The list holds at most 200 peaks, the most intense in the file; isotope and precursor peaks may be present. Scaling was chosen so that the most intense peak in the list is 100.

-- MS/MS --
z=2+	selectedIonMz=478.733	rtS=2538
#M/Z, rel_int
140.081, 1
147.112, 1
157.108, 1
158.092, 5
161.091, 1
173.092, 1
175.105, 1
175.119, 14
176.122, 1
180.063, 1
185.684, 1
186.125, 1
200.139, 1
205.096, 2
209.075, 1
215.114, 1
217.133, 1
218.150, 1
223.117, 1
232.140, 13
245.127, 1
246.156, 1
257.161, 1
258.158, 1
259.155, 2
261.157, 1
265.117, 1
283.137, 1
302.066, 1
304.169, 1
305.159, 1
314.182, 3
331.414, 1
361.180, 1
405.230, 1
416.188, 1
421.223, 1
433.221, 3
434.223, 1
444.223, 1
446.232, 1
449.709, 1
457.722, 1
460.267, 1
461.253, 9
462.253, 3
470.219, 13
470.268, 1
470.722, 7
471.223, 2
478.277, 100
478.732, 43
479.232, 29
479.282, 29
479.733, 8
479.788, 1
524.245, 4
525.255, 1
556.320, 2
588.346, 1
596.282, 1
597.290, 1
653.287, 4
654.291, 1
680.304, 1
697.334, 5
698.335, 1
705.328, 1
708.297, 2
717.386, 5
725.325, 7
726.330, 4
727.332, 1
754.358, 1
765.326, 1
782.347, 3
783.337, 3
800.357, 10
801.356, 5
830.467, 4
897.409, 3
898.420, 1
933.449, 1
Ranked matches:
* RFEYEGR 99%
PTMs: none
Chemical formula: C42H61N13O13
Calculated monoisotopic mass: 955.4512 Da
Cleavages seen: 6 of 6
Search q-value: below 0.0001
From protein: Acyl-coenzyme A dehydrogenase (B9G79_08260, A0A1Z3N7Y6)
Protein positions: 637-643
Observed mass: 955.451 Da
Order taken from the database: none
Fragment matches:
157.108: y1-H2O
158.092: y1-NH3
175.119: y1
176.122: y1 isotope
215.114: y2-NH3
232.140: y2
361.180: y3
416.188: b3-NH3
433.221: b3
434.223: b3 isotope
470.219: precursor-NH3++
470.722: precursor-NH3++ isotope
471.223: precursor-NH3++ 2nd isotope
478.732: precursor++
479.232: precursor++ isotope
479.733: precursor++ 2nd isotope
524.245: y4
596.282: b4
597.290: b4 isotope
653.287: y5
654.291: y5 isotope
697.334: a5
698.335: a5 isotope
708.297: b5-NH3
725.325: b5
726.330: b5 isotope
727.332: b5 2nd isotope
765.326: b6-NH3
782.347: b6
783.337: y6-NH3
800.357: y6
801.356: y6 isotope

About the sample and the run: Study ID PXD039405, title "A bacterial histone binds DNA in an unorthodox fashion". Sample details: organism: Bdellovibrio bacteriovorus; material: cells; extract: whole cell extract; method: Q Exactive, HCD, 120 min gradient. Proteins were digested with trypsin. Fragmentation | HCD.